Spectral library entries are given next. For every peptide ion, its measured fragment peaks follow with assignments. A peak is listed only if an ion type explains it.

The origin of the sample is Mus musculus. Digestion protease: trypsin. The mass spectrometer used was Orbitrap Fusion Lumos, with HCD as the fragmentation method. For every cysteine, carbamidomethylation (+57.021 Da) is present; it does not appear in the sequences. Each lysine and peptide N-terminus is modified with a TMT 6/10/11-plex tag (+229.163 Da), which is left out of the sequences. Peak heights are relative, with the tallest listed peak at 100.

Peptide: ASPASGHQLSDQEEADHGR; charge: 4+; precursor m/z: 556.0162
175.119 = 10.2 y1
185.103 = 13.5 y3^2+
230.170 = 9.7 tag ion
232.140 = 24.0 y2
278.135 = 8.1 y5^2+
301.206 = 7.4 b1
333.652 = 18.3 y6-H2O^2+
369.199 = 90.9 y3
388.239 = 42.8 b2
419.224 = 16.4 b7^2+
462.694 = 15.3 y8-NH3^2+
483.254 = 100.0 b8^2+
484.227 = 28.1 y4
539.796 = 36.4 b9^2+
572.235 = 9.7 y10^2+
574.306 = 17.2 b10-H2O^2+
583.312 = 13.8 b10^2+
631.819 = 9.1 b11-H2O^2+
632.312 = 11.0 b11-NH3^2+
640.825 = 62.5 b11^2+
643.362 = 22.8 b5
666.297 = 11.1 y6-H2O
684.306 = 36.0 y6
700.382 = 66.7 b6
704.854 = 19.7 b12^2+
769.375 = 7.4 b13^2+
813.349 = 25.3 y7
837.442 = 22.5 b7
1143.467 = 13.0 y10
Est. probability: 0.99

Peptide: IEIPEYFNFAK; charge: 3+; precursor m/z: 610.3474
120.081 = 64.0 immonium F
136.076 = 49.9 immonium Y
199.108 = 3.9 PE-CO internal
227.103 = 7.9 PE internal
230.170 = 25.7 tag ion
234.124 = 5.5 FN-CO internal
262.119 = 8.2 FN internal
315.259 = 5.9 a1
343.255 = 13.3 b1
376.276 = 52.8 y1
444.302 = 6.7 a2
447.313 = 62.9 y2
472.297 = 65.6 b2
557.386 = 15.4 a3
585.381 = 82.6 b3
594.382 = 30.8 y3
682.433 = 4.7 b4
691.398 = 14.0 y4-NH3
708.424 = 25.6 y4
783.481 = 17.0 a5
811.476 = 100.0 b5
838.466 = 9.7 y5-NH3
855.492 = 6.9 y5
946.544 = 12.8 a6
974.539 = 32.7 b6
1001.528 = 3.2 y6-NH3
1121.608 = 3.3 b7
1235.649 = 3.2 b8
Est. probability: 0.99

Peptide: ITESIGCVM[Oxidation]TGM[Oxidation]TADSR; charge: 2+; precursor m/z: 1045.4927
175.119 = 18.3 y1
230.170 = 88.6 tag ion
262.151 = 100.0 y2
315.259 = 50.8 a1
343.254 = 43.0 b1
444.302 = 15.5 b2
448.215 = 11.6 y4
545.350 = 13.3 a3
573.345 = 28.1 b3
660.376 = 30.9 b4
689.320 = 12.7 y7-CH4SO
745.466 = 14.0 a5
773.460 = 24.5 b5
830.480 = 19.6 b6
990.512 = 24.6 b7
1013.498 = 36.8 precursor-CH4SO^2+
1061.586 = 31.5 a8
1089.580 = 21.9 b8
1172.618 = 10.0 b9-CH4SO
Est. probability: 0.99